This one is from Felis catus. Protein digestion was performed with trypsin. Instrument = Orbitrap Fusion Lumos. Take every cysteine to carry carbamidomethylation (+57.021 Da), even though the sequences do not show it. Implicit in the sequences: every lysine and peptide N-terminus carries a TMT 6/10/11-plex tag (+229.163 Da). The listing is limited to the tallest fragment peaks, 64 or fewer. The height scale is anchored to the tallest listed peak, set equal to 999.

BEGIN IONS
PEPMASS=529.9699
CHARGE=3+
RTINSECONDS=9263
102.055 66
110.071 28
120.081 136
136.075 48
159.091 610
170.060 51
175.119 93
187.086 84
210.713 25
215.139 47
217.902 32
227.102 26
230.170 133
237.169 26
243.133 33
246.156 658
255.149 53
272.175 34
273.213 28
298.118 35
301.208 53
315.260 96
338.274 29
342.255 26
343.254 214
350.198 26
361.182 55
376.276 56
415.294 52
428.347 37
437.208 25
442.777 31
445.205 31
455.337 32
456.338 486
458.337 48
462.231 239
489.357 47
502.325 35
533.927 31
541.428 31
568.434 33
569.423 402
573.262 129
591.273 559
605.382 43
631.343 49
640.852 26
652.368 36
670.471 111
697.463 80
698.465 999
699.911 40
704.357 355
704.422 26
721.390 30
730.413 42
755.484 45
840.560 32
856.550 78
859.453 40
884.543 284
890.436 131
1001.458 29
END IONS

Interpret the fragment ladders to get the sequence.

Precursor at m/z 529.9699 and 3+, hence neutral mass 1586.888 Da.

Stepping through the y ions from the C-terminus, beginning from water plus a proton (19.018):
y1 175.119: +156.101 = R
y2 246.156: +71.037 = A
y3 361.182: +115.026 = D
y4 462.231: +101.049 = T
y5 591.273: +129.042 = E
y6 704.357: +113.084 = L/I
y7 890.436: +186.079 = W
Intact peptide (MH+) less the final y ion: 697.46 = a stretch that the mass alone does not identify

b series, reading in from the N-terminus, initial value a proton (1.007):
b1 343.254: +342.247 = L/I with the terminal +229.16
b2 456.338: +113.084 = L/I
b3 569.423: +113.085 = L/I
b4 698.465: +129.042 = E
b5 884.543: +186.078 = W

Matched to ILIEWLETDAR, 1586.887 Da calc. The mass differences alone cannot distinguish L from I.

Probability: 99%
Fragment annotation: 175.119 y1, 246.156 y2, 361.182 y3, 462.231 y4, 591.273 y5, 704.357 y6, 890.436 y7, 343.254 b1, 456.338 b2, 569.423 b3, 698.465 b4, 884.543 b5, 445.205 y4-NH3, 573.262 y5-H2O, 437.208 y7-NH3++, 315.260 a1, 428.347 a2, 541.428 a3, 670.471 a4, 856.550 a5, 215.139 int. IE-CO, 243.133 int. IE, 102.055 immonium E, 159.091 immonium W, 230.170 intact tag